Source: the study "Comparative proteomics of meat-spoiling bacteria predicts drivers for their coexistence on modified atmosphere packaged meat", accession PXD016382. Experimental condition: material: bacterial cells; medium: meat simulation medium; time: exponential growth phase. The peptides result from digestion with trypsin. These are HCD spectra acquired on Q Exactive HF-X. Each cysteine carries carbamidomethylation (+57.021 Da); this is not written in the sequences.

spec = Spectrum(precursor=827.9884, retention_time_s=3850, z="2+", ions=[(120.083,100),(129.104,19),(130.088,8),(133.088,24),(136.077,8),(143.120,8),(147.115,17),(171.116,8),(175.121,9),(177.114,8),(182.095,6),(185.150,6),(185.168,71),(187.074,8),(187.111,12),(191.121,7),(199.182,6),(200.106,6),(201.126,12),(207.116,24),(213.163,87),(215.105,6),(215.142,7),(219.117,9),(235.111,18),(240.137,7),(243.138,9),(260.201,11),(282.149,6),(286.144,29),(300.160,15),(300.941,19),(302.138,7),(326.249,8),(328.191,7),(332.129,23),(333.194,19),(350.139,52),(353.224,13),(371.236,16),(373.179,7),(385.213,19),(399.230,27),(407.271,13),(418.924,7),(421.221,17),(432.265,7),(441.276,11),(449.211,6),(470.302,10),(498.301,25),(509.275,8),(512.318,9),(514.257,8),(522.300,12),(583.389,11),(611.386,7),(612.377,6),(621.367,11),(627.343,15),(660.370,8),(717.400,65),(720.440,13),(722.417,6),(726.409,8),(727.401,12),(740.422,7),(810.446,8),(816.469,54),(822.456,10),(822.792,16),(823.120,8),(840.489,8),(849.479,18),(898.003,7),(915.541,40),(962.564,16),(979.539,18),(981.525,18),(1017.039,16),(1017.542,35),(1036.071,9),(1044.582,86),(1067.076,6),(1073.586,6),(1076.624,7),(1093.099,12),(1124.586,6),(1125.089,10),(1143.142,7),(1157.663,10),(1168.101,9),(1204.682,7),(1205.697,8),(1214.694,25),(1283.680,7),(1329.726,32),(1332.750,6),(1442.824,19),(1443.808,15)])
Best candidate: LVLDGIEVVGS[Formyl]LVGTR
Conf.: fairly high
Alternatives: none found
Intensity explained: 45%
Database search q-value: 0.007
Stretches of unproven order: L1-V2, S11-L12, G14-T15
Fragment assignments:
ion	m/z
b2	213.163
y10	1044.582
a2	185.168
y7	717.400
y8	816.469
y9	915.541
y13	1329.726
internal LDG	286.144
internal LDGI	399.230
b5	498.301
y12	1214.694
internal VLDG	385.213
y3	333.194
y14	1442.824
internal LVGT	371.236
internal GIE	300.160
b4	441.276
a6	583.389
y11	1157.663
a5	470.302
y1	175.121
y6	660.370
b3	326.249
b12-H2O	1205.697
b6	611.386
internal VLD	328.191
y4	432.265
b7	740.422
internal GIE-H2O	282.149
b7-H2O	722.417